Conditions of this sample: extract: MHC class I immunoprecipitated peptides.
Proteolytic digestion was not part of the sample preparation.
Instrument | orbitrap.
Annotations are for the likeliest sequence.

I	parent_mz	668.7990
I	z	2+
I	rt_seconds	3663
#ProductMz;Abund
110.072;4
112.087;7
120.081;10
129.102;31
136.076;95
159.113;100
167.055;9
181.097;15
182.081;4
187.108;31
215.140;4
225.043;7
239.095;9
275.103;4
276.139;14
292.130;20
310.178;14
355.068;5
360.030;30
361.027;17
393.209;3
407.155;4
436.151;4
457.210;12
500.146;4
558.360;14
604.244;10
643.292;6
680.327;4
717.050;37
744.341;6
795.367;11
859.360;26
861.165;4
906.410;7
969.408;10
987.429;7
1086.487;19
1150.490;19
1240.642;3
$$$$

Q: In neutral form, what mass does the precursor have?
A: Evaluating 2 × (m/z − 1.00728) gives 1335.583 Da.

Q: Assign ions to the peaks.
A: 136.08 Imm-Y | 159.11 a2 | 182.08 y1 | 187.11 b2 | 276.14 M(ox)K internal | 292.13 YQ internal | 310.18 y2 | 407.16 YQD internal | 457.21 y3 | 643.29 y4 | 744.34 y5 | 795.37 y6-CH4SO | 859.36 y6 | 969.41 y7-H2O | 987.43 y7 | 1086.49 y8-CH4SO | 1150.49 y8

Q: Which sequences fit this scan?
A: SVYQDTWM(ox)KY 0.99

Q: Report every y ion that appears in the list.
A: y1, y2, y3, y4, y5, y6, y7 and y8.

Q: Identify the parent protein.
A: Endoplasmic reticulum-Golgi intermediate compartment protein 2 (ERGIC2, Q96RQ1), residues 53 to 62.

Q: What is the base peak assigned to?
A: m/z 159.113 is assigned as a2, that is, the first 2 residues (SV), charge 1+, minus CO.